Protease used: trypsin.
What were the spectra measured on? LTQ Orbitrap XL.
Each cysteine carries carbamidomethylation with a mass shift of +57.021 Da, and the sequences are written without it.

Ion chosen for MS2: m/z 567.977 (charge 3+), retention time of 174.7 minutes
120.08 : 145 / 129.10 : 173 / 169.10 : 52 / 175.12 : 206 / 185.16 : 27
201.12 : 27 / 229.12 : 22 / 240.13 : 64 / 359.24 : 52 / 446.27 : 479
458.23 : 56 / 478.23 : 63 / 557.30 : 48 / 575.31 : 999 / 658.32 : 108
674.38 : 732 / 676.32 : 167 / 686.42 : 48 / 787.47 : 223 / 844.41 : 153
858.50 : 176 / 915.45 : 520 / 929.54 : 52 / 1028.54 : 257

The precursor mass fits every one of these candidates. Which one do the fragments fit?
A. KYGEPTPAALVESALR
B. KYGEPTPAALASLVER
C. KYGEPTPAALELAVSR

A

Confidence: near certain
Peak assignments: [(575.31, "y5"), (674.38, "y6"), (915.45, "b9"), (446.27, "y4"), (1028.54, "b10"), (787.47, "y7"), (175.12, "y1"), (858.50, "y8"), (844.41, "b8"), (658.32, "b6-H2O"), (240.13, "int(PAA)"), (478.23, "b4"), (458.23, "b9(2+)"), (169.10, "int(PA)"), (929.54, "y9"), (359.24, "y3"), (557.30, "y5-H2O"), (201.12, "int(VE-CO)"), (229.12, "int(VE)")]